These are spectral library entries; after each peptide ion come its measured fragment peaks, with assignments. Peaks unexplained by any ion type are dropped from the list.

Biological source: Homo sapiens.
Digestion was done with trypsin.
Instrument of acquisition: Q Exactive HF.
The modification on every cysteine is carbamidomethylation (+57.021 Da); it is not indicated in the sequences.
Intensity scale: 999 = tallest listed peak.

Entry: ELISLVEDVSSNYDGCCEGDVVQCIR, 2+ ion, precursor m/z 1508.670
2361.936   327 y20
2232.890   239 y19
2117.856   194 y18
2018.790   999 y17
2001.778   140 y17-NH3
1931.779   463 y16
1844.749   340 y15
1730.701   399 y14
1567.629   565 y13
1452.602   885 y12
1395.575   144 y11
1235.548   263 y10
1075.519   198 y9
998.543   178 b9
946.479   517 y8
899.470   301 b8
774.428   443 y6
675.360   717 y5
655.402   260 b6
637.392   246 b6-H2O
576.292   867 y4
556.334   222 b5
538.323   435 b5-H2O
448.233   491 y3
443.252   232 b4
429.237   132 int SLVE
425.239   543 b4-H2O
288.202   141 y2
243.134   255 b2
215.139   134 a2
Confidence: high

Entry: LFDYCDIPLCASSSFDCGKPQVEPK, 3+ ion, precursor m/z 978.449
2006.909   202 y18
1636.756   79 y15
1565.731   141 y14
1391.658   136 y12
1304.642   83 y11
1198.031   130 y21++
1060.501   80 y19++
1042.525   208 y9
1003.969   999 y18++
995.462   140 y18-NH3++
814.302   186 b6
697.388   531 y6
554.153   192 int DYCD
439.127   169 int DYC
389.149   73 int CDI
376.185   443 b3
355.196   75 y3-H2O
276.064   136 int CD
261.158   163 b2
244.165   423 y2
233.165   400 a2
Confidence: fairly high

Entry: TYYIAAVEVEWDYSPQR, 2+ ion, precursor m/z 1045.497
1662.826   204 y14
1549.735   768 y13
1478.694   660 y12
1407.654   640 y11
1308.587   999 y10
1290.586   115 y10-H2O
1179.543   581 y9
1080.475   557 y8
951.431   488 y7
765.351   266 y6
764.393   81 b7-H2O
683.340   196 b6
665.331   210 b6-H2O
650.326   533 y5
612.304   113 b5
594.296   166 b5-H2O
541.268   113 b4
523.254   109 b4-H2O
487.262   318 y4
428.181   631 b3
400.230   336 y3
383.205   80 y3-NH3
348.191   85 int YIA
327.132   84 int YY
277.154   80 int YI
265.118   586 b2
249.159   142 int YI-CO
237.124   362 a2
175.119   143 y1
Confidence: high

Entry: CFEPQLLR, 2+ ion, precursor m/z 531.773
755.441   414 y6
737.427   112 y6-H2O
626.396   999 y5
437.146   158 b3
308.104   307 b2
288.203   159 y2
280.111   737 a2
175.119   260 y1
133.043   171 a1
120.081   303 Imm-F
102.055   108 Imm-E
86.097   542 Imm-L/I
84.045   100 Imm-E-H2O
Confidence: high